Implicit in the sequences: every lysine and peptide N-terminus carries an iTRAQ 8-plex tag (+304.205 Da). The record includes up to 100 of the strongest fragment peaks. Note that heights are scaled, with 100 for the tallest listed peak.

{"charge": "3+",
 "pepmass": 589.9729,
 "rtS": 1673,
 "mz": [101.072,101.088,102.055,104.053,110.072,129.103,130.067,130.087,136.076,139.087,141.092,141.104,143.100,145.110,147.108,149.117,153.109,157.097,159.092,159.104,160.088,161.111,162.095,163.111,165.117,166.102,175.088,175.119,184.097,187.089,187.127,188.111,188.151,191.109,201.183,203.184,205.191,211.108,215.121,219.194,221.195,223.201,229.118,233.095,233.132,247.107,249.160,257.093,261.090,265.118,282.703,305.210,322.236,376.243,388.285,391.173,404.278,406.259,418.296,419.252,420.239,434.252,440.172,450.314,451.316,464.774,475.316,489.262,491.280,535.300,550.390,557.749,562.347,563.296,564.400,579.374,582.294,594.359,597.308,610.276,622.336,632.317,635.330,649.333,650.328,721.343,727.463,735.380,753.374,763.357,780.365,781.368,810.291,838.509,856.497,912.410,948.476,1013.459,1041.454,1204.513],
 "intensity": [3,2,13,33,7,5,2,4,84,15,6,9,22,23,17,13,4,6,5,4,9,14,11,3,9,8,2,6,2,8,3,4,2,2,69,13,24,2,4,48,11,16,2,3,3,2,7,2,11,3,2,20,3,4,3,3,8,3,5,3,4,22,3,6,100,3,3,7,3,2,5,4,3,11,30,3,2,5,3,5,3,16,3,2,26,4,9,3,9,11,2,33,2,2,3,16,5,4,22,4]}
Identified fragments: 451.316 is y(1) +K, 564.400 is y(2) +L, 282.703 is y(2)++, 727.463 is y(3) +Y, 856.497 is y(4) +E, 434.252 is b(1) +E, 563.296 is b(2) +E, 650.328 is b(3) +S, 781.368 is b(4) +M, 912.410 is b(5) +M, 1041.454 is b(6) +E, 1204.513 is b(7) +Y, 420.239 is y(4)-NH3++, 632.317 is b(3)-H2O, 763.357 is b(4)-H2O, 406.259 is a(1), 535.300 is a(2), 622.336 is a(3), 753.374 is a(4), 1013.459 is a(6), 233.095 is ME-CO internal, 261.090 is ME internal, 102.055 is imm. E, 104.053 is imm. M, 136.076 is imm. Y, 305.210 is intact tag
Suggested sequence: EESMMEYLK (99%)
Chemical formula: C63[13C]14H126N16[15N]2O24S2 | Monoisotopic mass: 1766.9044 Da | Precursor error: -4.3 ppm | Cleavages seen: 8 of 8 | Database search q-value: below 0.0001 | Protein match: Moesin a (A0A3Q1E9R6) | Location: 185-193

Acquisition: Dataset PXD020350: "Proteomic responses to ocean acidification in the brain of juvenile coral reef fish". Derived from Acanthochromis polyacanthus. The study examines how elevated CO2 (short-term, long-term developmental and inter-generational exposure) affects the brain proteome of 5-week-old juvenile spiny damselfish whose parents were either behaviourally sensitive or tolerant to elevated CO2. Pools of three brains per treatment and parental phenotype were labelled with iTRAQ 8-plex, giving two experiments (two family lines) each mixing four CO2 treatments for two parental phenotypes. The sample: material: whole brain; time: juvenile, 5 weeks old; extract: protein, tryptic peptides, SCX fractionated; mixed channels: control and elevated CO2 (short-term, long-term, inter-generational) for sensitive and tolerant parental phenotypes. The peptides result from digestion with trypsin. Acquisition was done on Q Exactive HF.